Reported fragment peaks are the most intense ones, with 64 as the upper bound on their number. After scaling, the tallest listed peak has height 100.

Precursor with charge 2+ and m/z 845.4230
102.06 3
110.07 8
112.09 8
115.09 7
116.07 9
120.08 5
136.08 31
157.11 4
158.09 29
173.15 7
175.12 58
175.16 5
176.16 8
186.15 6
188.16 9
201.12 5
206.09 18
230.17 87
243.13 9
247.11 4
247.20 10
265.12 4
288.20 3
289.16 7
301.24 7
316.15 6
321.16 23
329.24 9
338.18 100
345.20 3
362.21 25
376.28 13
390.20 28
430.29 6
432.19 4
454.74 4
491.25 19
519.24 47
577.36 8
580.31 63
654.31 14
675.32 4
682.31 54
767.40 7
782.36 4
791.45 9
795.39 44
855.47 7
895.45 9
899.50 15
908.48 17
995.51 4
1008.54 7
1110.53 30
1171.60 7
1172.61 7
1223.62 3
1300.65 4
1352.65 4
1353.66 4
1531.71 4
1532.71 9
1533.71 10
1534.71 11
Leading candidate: (+229.16)-C(+57.02)Q(+0.98)YILSDLEYR (near certain)
Modified residues: a TMT 6/10/11-plex tag on the N-terminus, carbamidomethylation on C1 and deamidation on Q2; Chemical formula: C72[13C]4H117N16[15N]O24S; Calculated mass: 1688.8283 Da; Mass error: +1.9 ppm; Backbone bonds with an ion: 10 of 10; Protein match: Nebulin (Neb, A0A571BF58); Species: Mus musculus; Order not shown by the fragments: none
Interpreted peaks: 175.12 (y1) | 338.18 (y2) | 580.31 (y4) | 782.36 (y6) | 895.45 (y7) | 1008.54 (y8) | 1171.60 (y9) | 1300.65 (y10) | 390.20 (b1) | 519.24 (b2) | 682.31 (b3) | 795.39 (b4) | 908.48 (b5) | 995.51 (b6) | 1110.53 (b7) | 1223.62 (b8) | 1352.65 (b9) | 157.11 (y1-H2O) | 158.09 (y1-NH3) | 321.16 (y2-NH3) | 362.21 (a1) | 491.25 (a2) | 654.31 (a3) | 767.40 (a4) | 201.12 (internal LS) | 243.13 (internal LE) | 316.15 (internal LSD) | 102.06 (E immonium) | 112.09 (R-NH3 immonium) | 136.08 (Y immonium) | 230.17 (intact tag) | 1172.61 (y9 M+1) | 1353.66 (b9 M+1)

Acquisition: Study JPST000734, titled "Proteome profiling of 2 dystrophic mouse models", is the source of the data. Sample: Mus musculus. Sample details: strain: C57BL/6 background; material: tibialis anterior muscle; health: mixed: healthy and Duchenne muscular dystrophy models; multiplexed genotypes: wild type, mdx, mdx52 (3 mice each); fraction: IEF fraction 23. The digest was prepared with trypsin. Instrument = Q Exactive; fragmentation = HCD.